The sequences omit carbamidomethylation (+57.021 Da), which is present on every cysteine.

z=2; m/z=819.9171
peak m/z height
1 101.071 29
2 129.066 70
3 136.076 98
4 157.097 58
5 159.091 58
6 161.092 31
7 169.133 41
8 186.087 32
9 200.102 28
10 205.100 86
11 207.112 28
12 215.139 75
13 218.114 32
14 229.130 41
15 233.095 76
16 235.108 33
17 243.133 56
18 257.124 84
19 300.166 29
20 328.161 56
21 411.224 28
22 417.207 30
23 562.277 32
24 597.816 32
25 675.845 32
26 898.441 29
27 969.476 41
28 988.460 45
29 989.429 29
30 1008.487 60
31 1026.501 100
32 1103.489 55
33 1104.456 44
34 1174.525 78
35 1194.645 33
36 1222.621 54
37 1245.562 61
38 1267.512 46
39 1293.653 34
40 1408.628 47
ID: EILSGFHNAGPVAGAGAA [99%]
Molecular formula: C72H111N21O23 | Theoretical neutral mass: 1637.8162 Da | Precursor error: +2.1 ppm | Explained intensity: 38% | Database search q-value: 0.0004 | Observed mass: 1637.820 Da | Order taken from the database: E1-I2, L3-N8
Explained peaks:
y(2) 161.092
int. GAG 186.087
y(3)-H2O 200.102
a(2) 215.139
y(3) 218.114
b(2) 243.133
int. AGAG 257.124
y(6) 417.207
b(11) 2+ 562.277
b(14) 2+ 675.845
b(8) 898.441
b(9) 969.476
b(10)-H2O 1008.487
b(10) 1026.501
b(12) 1222.621
b(13) 1293.653

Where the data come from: The proteins were cleaved with trypsin. Acquired with HCD fragmentation.